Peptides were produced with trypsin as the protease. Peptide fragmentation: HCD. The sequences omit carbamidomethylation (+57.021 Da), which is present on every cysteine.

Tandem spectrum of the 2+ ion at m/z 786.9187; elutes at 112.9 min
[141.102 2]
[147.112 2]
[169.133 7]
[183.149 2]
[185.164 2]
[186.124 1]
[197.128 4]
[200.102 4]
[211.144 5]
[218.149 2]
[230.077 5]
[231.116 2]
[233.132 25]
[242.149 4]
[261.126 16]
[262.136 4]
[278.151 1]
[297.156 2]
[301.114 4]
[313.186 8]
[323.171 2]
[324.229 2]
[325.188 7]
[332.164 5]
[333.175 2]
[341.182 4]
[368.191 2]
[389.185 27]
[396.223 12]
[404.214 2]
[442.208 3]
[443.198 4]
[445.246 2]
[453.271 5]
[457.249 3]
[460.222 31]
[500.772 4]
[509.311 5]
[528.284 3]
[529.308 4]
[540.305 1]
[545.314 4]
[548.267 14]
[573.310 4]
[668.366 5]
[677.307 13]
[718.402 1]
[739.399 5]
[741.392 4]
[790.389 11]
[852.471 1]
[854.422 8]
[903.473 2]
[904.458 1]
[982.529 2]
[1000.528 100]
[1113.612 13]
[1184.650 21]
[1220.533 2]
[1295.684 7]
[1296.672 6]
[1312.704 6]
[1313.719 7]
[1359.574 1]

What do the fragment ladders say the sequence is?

Charge 2+ and m/z 786.9187 put the neutral mass of the precursor at 1571.823 Da.

The y-ion series, read from the C-terminus, with a start of 19.018 (water plus a proton):
y1 147.112: +128.094 = K
y2 262.136: +115.024 = D
y3 333.175: +71.039 = A
y4 404.214: +71.039 = A
y6 548.267: +144.053 = possibly G + S (order not shown)
y7 677.307: +129.040 = E
y8 790.389: +113.082 = L/I
y9 903.473: +113.084 = L/I
y10 1000.528: +97.055 = P
y11 1113.612: +113.084 = L/I
y12 1184.650: +71.038 = A
y13 1312.704: +128.054 = Q
Gap from the last y ion to MH+: 260.13 = possibly L/I + M(+15.99), or P + Y (order not shown)

From the N-terminus, the b series, with one proton (1.007) as its origin:
b2 261.126: +260.119 = possibly L/I + M(+15.99), or P + Y (order not shown)
b3 389.185: +128.059 = Q
b4 460.222: +71.037 = A
b5 573.310: +113.088 = L/I

Sequence with mass gaps: {260.119}QALPLLE{144.053}AADK. Any L could be I.

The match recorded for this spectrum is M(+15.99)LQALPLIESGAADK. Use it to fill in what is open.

- M(+15.99)L: calculated 260.119, observed 260.119
- SG: calculated 144.053, observed 144.053
Total: 1571.823 Da calculated, 1571.823 Da from the precursor.

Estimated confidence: 0.99
Labelled peaks: y1 = 147.112, int(LP-28) = 183.149, b2-64 = 197.128, int(QA) = 200.102, int(LP) = 211.144, a2 = 233.132, int(LQ) = 242.149, b2 = 261.126, y2 = 262.136, int(LQA) = 313.186, int(LPL) = 324.229, b3-64 = 325.188, y3 = 333.175, b3 = 389.185, b4-64 = 396.223, y4 = 404.214, b4-18 = 442.208, b4-17 = 443.198, int(PLIE) = 453.271, b4 = 460.222, y10^2 = 500.772, b5-64 = 509.311, int(PLIES) = 540.305, a5 = 545.314, y6 = 548.267, b5 = 573.310, y7 = 677.307, y8 = 790.389, y9 = 903.473, y10-18 = 982.529, y10 = 1000.528, y11 = 1113.612, y12 = 1184.650, y13-17 = 1295.684, y13 = 1312.704